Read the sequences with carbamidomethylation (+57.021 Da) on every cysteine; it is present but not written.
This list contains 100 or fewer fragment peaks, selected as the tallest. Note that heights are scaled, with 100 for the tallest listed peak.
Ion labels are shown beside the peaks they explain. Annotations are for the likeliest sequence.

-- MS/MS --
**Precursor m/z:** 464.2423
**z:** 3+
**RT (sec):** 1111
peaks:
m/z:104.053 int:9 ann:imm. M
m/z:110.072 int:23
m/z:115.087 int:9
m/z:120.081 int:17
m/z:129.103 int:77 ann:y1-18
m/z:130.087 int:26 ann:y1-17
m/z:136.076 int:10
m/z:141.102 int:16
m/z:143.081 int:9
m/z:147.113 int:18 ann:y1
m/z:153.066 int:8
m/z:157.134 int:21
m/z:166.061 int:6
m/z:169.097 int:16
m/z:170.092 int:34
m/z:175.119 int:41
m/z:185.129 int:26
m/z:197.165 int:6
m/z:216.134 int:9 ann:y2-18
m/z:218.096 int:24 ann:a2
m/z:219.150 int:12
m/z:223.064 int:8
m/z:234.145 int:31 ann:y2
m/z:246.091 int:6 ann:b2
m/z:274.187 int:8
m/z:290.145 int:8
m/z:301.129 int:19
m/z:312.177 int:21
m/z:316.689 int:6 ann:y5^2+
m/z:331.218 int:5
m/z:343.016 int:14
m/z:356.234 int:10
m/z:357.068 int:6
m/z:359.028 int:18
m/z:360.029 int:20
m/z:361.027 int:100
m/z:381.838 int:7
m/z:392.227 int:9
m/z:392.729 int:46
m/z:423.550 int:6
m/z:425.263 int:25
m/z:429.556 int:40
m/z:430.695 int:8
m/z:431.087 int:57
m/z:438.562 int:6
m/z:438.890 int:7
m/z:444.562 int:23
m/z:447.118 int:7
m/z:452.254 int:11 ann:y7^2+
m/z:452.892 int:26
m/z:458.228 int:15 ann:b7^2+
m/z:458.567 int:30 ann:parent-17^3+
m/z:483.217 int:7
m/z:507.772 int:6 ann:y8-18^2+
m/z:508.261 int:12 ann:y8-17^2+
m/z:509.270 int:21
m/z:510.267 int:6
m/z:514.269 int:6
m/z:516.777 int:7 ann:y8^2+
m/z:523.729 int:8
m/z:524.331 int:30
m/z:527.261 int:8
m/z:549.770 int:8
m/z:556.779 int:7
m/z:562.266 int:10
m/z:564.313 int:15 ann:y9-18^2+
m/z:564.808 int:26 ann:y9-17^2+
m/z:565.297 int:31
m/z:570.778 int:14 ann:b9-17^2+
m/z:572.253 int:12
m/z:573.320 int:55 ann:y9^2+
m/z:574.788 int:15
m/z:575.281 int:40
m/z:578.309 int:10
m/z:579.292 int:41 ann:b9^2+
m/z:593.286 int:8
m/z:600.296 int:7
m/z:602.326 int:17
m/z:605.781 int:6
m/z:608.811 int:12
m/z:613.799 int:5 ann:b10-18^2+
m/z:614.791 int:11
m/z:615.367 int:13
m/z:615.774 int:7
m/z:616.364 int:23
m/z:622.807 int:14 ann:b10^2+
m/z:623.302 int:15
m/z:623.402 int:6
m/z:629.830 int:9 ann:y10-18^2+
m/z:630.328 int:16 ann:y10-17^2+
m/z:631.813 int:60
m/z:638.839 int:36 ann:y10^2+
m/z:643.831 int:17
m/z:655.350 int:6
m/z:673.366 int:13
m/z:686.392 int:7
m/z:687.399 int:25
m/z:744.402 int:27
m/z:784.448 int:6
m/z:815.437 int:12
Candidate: NMLERDRLESK 0.99
Elemental formula: C56H99N19O20S
Mass error: +1.2 ppm
Species: Frankia alni
Neutral mass: 1389.705 Da
Residues whose order the peaks leave open: R5-D6, L8-E9

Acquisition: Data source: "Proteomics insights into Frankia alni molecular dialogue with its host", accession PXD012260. The sample comes from Frankia alni ACN14a. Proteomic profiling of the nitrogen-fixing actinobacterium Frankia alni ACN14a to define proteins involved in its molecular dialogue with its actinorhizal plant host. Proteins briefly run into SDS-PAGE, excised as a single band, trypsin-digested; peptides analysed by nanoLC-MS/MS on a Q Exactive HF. Digestion protease: trypsin.